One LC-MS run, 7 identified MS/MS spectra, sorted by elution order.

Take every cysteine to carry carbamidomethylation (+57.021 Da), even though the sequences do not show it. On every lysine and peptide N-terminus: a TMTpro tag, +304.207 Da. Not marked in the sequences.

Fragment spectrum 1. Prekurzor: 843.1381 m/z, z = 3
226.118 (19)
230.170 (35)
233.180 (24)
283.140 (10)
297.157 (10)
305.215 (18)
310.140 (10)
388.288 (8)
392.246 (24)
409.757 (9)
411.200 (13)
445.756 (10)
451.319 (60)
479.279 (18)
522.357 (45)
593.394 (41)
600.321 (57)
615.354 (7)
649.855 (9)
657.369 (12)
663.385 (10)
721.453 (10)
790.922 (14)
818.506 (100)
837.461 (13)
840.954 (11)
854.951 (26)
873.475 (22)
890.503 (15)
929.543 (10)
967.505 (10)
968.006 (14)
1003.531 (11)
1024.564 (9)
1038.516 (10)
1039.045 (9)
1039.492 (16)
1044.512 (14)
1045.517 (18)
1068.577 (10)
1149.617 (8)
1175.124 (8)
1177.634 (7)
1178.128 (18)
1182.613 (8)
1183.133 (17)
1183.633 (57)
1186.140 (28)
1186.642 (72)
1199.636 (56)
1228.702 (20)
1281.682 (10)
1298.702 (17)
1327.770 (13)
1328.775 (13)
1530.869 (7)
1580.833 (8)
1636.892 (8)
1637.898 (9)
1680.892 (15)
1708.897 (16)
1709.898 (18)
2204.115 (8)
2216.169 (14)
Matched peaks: 451.319 [y1]; 522.357 [y2]; 593.394 [y3]; 721.453 [y4]; 818.506 [y5]; 409.757 [y5(2+)]; 1228.702 [y9]; 1327.770 [y10]; 1636.892 [y13]; 1024.564 [y17(2+)]; 392.246 [b1]; 479.279 [b2]; 890.503 [b6]; 445.756 [b6(2+)]; 1199.636 [b9]; 600.321 [b9(2+)]; 1298.702 [b10]; 649.855 [b10(2+)]; 1580.833 [b13]; 790.922 [b13(2+)]; 1708.897 [b14]; 854.951 [b14(2+)]; 967.505 [b16(2+)]; 929.543 [y6-NH3]; 873.475 [b6-NH3]; 1182.613 [b9-NH3]; 1281.682 [b10-NH3]; 1680.892 [a14]; 226.118 [int(QP)]; 283.140 [int(PGQ)]; 297.157 [int(PQA)]; 310.140 [int(PPD)]; 411.200 [int(PGQQ)]; 305.215 [cleaved tag]; 968.006 [b16(2+) 13C]; 1328.775 [y10 13C]; 1637.898 [y13 13C]; 1709.898 [b14 13C]
Putative peptide: SSPSARPPDVPGQQPQAAK selected as M+1, near certain
Measured neutral mass: 2526.392 Da (M+1 peak)

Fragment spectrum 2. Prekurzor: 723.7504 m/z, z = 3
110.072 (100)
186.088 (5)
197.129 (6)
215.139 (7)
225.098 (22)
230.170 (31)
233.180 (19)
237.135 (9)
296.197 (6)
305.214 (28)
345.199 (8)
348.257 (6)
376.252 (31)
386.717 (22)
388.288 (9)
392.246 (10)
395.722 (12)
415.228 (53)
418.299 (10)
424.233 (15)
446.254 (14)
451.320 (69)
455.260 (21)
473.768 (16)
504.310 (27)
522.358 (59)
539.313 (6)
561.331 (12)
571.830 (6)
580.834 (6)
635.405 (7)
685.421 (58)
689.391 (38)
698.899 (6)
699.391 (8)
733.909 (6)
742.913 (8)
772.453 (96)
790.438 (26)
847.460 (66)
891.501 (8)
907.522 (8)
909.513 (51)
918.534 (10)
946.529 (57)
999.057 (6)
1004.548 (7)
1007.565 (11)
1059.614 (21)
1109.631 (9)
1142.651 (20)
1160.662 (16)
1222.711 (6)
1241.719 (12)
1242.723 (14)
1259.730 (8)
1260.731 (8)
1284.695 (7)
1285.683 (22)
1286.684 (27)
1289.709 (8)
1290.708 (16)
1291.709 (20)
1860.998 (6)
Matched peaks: 451.320 [y1]; 522.358 [y2]; 685.421 [y3]; 772.453 [y4]; 909.513 [y5]; 455.260 [y5(2+)]; 1109.631 [y7]; 1222.711 [y8]; 376.252 [b1]; 504.310 [b2]; 561.331 [b3]; 689.391 [b4]; 790.438 [b5]; 847.460 [b6]; 946.529 [b7]; 1059.614 [b8]; 1160.662 [b9]; 1259.730 [b10]; 698.899 [b11(2+)]; 891.501 [y5-H2O]; 446.254 [y5-H2O(2+)]; 1142.651 [b9-H2O]; 1241.719 [b10-H2O]; 348.257 [a1]; 918.534 [a7]; 186.088 [int(QG)]; 197.129 [int(LT-H2O)]; 215.139 [int(LT)]; 225.098 [int(HS)]; 237.135 [int(VH)]; 110.072 [immonium H]; 305.214 [cleaved tag]; 1242.723 [b10-H2O 13C]; 1260.731 [b10 13C]
Putative peptide: AQGQTGVLTVHSYAK selected as M+1, near certain
Measured neutral mass: 2168.229 Da (M+1 peak)

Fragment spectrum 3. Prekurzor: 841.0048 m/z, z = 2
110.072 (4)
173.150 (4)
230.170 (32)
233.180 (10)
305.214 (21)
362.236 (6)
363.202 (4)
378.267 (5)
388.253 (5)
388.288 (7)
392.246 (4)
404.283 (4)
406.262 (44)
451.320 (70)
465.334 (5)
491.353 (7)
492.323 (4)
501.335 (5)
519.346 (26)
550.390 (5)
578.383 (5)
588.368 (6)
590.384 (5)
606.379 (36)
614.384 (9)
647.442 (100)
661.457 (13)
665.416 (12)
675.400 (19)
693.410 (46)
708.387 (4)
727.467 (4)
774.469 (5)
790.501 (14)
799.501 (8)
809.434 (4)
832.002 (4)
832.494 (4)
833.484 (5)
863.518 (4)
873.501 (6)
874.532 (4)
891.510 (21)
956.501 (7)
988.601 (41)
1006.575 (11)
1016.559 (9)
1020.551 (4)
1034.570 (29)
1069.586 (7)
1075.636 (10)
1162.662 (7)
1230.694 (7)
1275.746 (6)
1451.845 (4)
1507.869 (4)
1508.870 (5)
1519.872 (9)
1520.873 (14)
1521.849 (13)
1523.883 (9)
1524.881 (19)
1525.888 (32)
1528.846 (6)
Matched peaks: 451.320 [y1]; 550.390 [y2]; 647.442 [y3]; 790.501 [y4]; 988.601 [y6]; 1075.636 [y7]; 1162.662 [y8]; 1275.746 [y9]; 406.262 [b1]; 519.346 [b2]; 606.379 [b3]; 693.410 [b4]; 891.510 [b6]; 1034.570 [b7]; 1230.694 [b9]; 501.335 [b2-H2O]; 588.368 [b3-H2O]; 675.400 [b4-H2O]; 873.501 [b6-H2O]; 1016.559 [b7-H2O]; 378.267 [a1]; 491.353 [a2]; 578.383 [a3]; 665.416 [a4]; 863.518 [a6]; 1006.575 [a7]; 832.002 [p-H2O(2+)]; 832.494 [p-NH3(2+)]; 305.214 [cleaved tag]
Putative peptide: TLSSPTE(me)PVK, very likely
Measured neutral mass: 1679.995 Da

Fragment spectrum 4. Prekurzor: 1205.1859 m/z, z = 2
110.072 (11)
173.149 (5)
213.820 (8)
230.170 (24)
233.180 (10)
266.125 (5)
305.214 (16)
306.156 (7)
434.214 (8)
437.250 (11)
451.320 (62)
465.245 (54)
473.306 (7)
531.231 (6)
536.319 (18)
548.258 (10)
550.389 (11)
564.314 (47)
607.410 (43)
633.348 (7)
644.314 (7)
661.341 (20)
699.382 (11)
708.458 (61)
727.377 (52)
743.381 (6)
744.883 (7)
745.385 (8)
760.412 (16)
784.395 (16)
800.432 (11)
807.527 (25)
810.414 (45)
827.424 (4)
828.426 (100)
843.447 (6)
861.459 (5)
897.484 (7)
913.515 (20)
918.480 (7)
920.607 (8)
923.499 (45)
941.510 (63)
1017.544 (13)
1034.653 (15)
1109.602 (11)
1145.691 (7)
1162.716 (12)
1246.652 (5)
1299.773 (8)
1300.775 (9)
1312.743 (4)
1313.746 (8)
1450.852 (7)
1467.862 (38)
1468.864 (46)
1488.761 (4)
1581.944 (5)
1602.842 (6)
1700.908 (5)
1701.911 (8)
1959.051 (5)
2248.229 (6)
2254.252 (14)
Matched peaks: 451.320 [y1]; 550.389 [y2]; 607.410 [y3]; 708.458 [y4]; 807.527 [y5]; 920.607 [y6]; 1034.653 [y7]; 1162.716 [y8]; 1299.773 [y9]; 1467.862 [y11]; 465.245 [b1]; 564.314 [b2]; 727.377 [b3]; 828.426 [b4]; 941.510 [b5]; 1109.602 [b7]; 1246.652 [b8]; 1488.761 [b10]; 744.883 [b10(2+)]; 1700.908 [b12]; 1145.691 [y8-NH3]; 810.414 [b4-H2O]; 923.499 [b5-H2O]; 437.250 [a1]; 536.319 [a2]; 699.382 [a3]; 800.432 [a4]; 913.515 [a5]; 266.125 [int(HQ)]; 306.156 [int(PAH)]; 434.214 [int(PAHQ)]; 548.258 [int(PAHQN)]; 661.341 [int(PAHQNL)]; 110.072 [immonium H]; 305.214 [cleaved tag]; 745.385 [b10(2+) 13C]; 1300.775 [y9 13C]; 1468.864 [y11 13C]; 1701.911 [b12 13C]
Putative peptide: CVYTIPAHQNLVTGVK selected as M+1, near certain
Measured neutral mass: 2408.357 Da (M+1 peak)

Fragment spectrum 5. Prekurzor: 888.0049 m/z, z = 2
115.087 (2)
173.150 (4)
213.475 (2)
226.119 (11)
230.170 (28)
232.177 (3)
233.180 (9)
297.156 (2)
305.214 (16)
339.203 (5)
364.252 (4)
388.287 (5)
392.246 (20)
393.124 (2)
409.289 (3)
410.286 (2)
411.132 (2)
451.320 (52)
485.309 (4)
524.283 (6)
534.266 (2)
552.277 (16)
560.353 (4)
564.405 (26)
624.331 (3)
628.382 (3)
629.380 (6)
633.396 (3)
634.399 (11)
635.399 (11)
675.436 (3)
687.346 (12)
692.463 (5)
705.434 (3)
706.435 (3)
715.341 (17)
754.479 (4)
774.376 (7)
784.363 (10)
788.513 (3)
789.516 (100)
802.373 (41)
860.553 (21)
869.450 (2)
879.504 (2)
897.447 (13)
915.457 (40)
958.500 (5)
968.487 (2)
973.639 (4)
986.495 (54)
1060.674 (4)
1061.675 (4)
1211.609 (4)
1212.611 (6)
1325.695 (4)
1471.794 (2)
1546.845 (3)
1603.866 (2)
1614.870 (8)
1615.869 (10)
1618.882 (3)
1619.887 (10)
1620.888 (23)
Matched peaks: 451.320 [y1]; 564.405 [y2]; 692.463 [y3]; 789.516 [y4]; 860.553 [y5]; 973.639 [y6]; 1060.674 [y7]; 392.246 [b1]; 552.277 [b2]; 715.341 [b3]; 802.373 [b4]; 915.457 [b5]; 986.495 [b6]; 1211.609 [b8]; 675.436 [y3-NH3]; 534.266 [b2-H2O]; 784.363 [b4-H2O]; 897.447 [b5-H2O]; 968.487 [b6-H2O]; 364.252 [a1]; 524.283 [a2]; 687.346 [a3]; 774.376 [a4]; 958.500 [a6]; 226.119 [int(PQ)]; 297.156 [int(APQ)]; 339.203 [int(PQI)]; 393.124 [int(CYS-H2O)]; 411.132 [int(CYS)]; 305.214 [cleaved tag]; 1061.675 [y7 13C]
Putative peptide: SCYSLAPQIK, near certain
Measured neutral mass: 1773.995 Da

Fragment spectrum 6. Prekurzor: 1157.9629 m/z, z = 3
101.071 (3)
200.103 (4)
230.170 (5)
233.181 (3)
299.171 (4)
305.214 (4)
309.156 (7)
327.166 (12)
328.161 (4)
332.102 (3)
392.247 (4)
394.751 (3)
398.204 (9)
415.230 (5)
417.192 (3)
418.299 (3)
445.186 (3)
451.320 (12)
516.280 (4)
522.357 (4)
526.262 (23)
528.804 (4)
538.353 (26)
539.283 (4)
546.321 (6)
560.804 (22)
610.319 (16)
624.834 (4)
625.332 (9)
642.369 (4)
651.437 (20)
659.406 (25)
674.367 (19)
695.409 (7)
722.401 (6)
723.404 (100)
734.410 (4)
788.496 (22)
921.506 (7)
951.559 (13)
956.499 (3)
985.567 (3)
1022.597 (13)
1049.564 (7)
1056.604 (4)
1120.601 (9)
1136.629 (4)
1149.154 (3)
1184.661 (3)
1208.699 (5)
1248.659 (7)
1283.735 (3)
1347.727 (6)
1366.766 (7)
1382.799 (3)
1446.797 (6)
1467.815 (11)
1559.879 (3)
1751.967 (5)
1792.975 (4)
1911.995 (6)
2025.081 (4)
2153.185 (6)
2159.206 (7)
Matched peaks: 451.320 [y1]; 538.353 [y2]; 651.437 [y3]; 788.496 [y4]; 394.751 [y4(2+)]; 951.559 [y5]; 1022.597 [y6]; 1208.699 [y8]; 1366.766 [y10]; 1467.815 [y11]; 734.410 [y11(2+)]; 1751.967 [y15]; 1911.995 [y16]; 956.499 [y16(2+)]; 2025.081 [y17]; 392.247 [b1]; 539.283 [b2]; 610.319 [b3]; 723.404 [b4]; 921.506 [b6]; 1049.564 [b7]; 1120.601 [b8]; 1248.659 [b9]; 1347.727 [b10]; 1446.797 [b11]; 1559.879 [b12]; 546.321 [b3-CH4SO]; 659.406 [b4-CH4SO]; 985.567 [b7-CH4SO]; 1056.604 [b8-CH4SO]; 1184.661 [b9-CH4SO]; 1283.735 [b10-CH4SO]; 1382.799 [b11-CH4SO]; 695.409 [a4]; 200.103 [int(QA)]; 299.171 [int(AQV)]; 309.156 [int(PTQ-H2O)]; 327.166 [int(PTQ)]; 328.161 [int(QAQ)]; 332.102 [int(CGGG)]; 398.204 [int(PTQA)]; 526.262 [int(PTQAQ)]; 625.332 [int(PTQAQV)]; 101.071 [immonium Q]; 305.214 [cleaved tag]
Putative peptide: SM(ox)ALPTQAQVVICGGGITGTSVAYHLSK selected as M+1, near certain
Measured neutral mass: 3470.867 Da (M+1 peak)

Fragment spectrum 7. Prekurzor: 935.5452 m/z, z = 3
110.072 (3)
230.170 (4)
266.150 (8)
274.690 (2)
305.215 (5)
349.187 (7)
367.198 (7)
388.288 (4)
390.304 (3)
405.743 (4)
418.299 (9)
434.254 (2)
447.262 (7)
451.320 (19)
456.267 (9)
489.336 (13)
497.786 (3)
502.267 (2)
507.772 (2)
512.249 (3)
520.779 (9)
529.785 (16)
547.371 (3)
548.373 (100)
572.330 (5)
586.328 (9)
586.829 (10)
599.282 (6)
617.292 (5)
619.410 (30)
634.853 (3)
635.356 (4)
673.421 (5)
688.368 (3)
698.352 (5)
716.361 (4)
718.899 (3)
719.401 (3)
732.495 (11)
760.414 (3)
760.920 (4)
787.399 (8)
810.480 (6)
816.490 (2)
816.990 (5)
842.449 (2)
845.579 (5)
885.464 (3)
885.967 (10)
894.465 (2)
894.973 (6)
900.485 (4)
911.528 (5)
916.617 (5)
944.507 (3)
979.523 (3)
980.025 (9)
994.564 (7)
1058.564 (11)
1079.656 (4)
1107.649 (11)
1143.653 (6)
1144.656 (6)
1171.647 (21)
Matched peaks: 451.320 [y1]; 548.373 [y2]; 274.690 [y2(2+)]; 619.410 [y3]; 732.495 [y4]; 845.579 [y5]; 916.617 [y6]; 816.490 [y13(2+)]; 418.299 [b1]; 489.336 [b2]; 673.421 [b4]; 810.480 [b5]; 405.743 [b5(2+)]; 911.528 [b6]; 456.267 [b6(2+)]; 1058.564 [b7]; 529.785 [b7(2+)]; 1171.647 [b8]; 586.328 [b8(2+)]; 634.853 [b9(2+)]; 718.899 [b11(2+)]; 894.465 [b14(2+)]; 979.523 [b16(2+)]; 447.262 [b6-H2O(2+)]; 994.564 [b7-CH4SO]; 520.779 [b7-H2O(2+)]; 1107.649 [b8-CH4SO]; 760.414 [b12-H2O(2+)]; 885.464 [b14-H2O(2+)]; 390.304 [a1]; 1143.653 [a8]; 266.150 [int(PPA)]; 367.198 [int(PPAT)]; 617.292 [int(PPATYS)]; 110.072 [immonium H]; 305.215 [cleaved tag]; 586.829 [b8(2+) 13C]; 635.356 [b9(2+) 13C]; 719.401 [b11(2+) 13C]; 760.920 [b12-H2O(2+) 13C]; 816.990 [y13(2+) 13C]; 885.967 [b14-H2O(2+) 13C]; 894.973 [b14(2+) 13C]; 980.025 [b16(2+) 13C]; 1144.656 [a8 13C]
Putative peptide: IAPSHTM(ox)IPPATYSVALLAPK selected as M+2, near certain
Measured neutral mass: 2803.614 Da (M+2 peak)

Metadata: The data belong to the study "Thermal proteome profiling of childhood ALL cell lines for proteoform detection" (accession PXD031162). Sampled organism(s): Homo sapiens. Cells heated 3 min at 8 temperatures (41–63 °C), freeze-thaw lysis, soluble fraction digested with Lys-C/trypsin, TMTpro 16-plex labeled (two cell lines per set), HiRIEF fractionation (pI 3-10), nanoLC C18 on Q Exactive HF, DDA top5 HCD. Sample conditions: material: cells; health: childhood B cell precursor acute lymphoblastic leukemia; extract: soluble protein after heat treatment; fraction: 56. enzyme=trypsin. Instrument = Q Exactive HF; fragmentation = HCD.